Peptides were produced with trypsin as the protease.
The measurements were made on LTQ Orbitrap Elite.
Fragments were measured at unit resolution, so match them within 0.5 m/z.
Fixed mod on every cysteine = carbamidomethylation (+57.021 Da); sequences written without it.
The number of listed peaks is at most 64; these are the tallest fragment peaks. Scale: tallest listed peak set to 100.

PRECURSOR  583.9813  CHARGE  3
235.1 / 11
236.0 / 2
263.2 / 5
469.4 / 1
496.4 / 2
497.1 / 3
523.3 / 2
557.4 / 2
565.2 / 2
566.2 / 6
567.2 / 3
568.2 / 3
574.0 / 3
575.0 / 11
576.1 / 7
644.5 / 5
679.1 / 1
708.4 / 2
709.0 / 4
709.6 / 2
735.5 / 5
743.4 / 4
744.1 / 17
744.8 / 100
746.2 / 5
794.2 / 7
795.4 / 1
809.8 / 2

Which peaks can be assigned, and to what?
644.5 y10(2+), 709.0 y11(2+) +E, 744.8 y12(2+) +A, 794.2 y13(2+) +V, 235.1 a2

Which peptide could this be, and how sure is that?
- YVAEIEK[Label:2H(4)]EK[Label:2H(4)]EENEK[Label:2H(4)] [high]

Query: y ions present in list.
y10, y11, y12 and y13.

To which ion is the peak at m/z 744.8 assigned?
m/z 744.8 is identified as y12(2+), representing the last 12 residues (AEIEKEKEENEK), charge 2+.